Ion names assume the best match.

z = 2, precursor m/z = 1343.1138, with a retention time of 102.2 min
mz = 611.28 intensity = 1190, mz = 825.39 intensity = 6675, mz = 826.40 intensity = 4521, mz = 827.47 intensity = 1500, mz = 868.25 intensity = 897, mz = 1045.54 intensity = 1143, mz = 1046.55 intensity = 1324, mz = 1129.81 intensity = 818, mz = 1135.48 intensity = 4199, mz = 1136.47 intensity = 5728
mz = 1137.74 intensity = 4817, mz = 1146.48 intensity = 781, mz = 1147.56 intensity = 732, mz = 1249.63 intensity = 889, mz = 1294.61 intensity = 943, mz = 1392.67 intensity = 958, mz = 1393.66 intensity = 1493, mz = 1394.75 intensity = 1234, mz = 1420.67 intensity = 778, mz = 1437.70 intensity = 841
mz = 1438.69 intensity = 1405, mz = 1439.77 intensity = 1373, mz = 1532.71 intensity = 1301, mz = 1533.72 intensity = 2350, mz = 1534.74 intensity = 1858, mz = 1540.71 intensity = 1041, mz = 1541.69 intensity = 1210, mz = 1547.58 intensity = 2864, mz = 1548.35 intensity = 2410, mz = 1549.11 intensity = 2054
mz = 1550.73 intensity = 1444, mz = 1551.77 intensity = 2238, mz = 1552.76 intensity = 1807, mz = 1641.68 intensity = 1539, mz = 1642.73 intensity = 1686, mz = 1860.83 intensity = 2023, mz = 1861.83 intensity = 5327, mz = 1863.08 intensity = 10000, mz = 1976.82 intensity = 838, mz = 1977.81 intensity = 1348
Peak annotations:
m/z 611.28: b(3)+
m/z 825.39: b(5)+
m/z 826.40: b(5)+ M+1
m/z 868.25: y(7)+
m/z 1045.54: b(7)+
m/z 1135.48: y(10)+
m/z 1146.48: b(8)+
m/z 1392.67: y(13)+
m/z 1420.67: b(11)-NH3+
m/z 1437.70: b(11)+
m/z 1532.71: b(12)-H2O+
m/z 1533.72: b(12)-NH3+
m/z 1534.74: b(12)-NH3+ M+1
m/z 1550.73: b(12)+
m/z 1860.83: y(17)+
Best candidate: [TMT6plex]-MYSVN[Deamidated]GYTFGSLPGLSMC[Carbamidomethyl]AEDR - very likely
Calculated mass: 2684.2124 Da
Mass error: +0.3 ppm
Matched intensity: 35%
Bonds covered: 8 of 21
Precursor neutral mass: 2684.213 Da

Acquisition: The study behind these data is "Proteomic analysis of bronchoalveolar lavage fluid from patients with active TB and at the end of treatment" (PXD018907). The sample derives from Homo sapiens. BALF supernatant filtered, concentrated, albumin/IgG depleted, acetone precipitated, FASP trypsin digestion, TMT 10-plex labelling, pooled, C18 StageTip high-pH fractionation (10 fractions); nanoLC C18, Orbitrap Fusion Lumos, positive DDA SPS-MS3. The sample: material: bronchoalveolar lavage fluid supernatant; mixed groups: active TB pretreatment and end of treatment in one TMT set; extract: albumin and IgG depleted, C18 StageTip fractionated peptides; fraction: fraction 6. Proteins were subjected to digestion with trypsin. Acquired on Orbitrap Fusion Lumos with CID. Fragment m/z values are accurate only to about 0.5.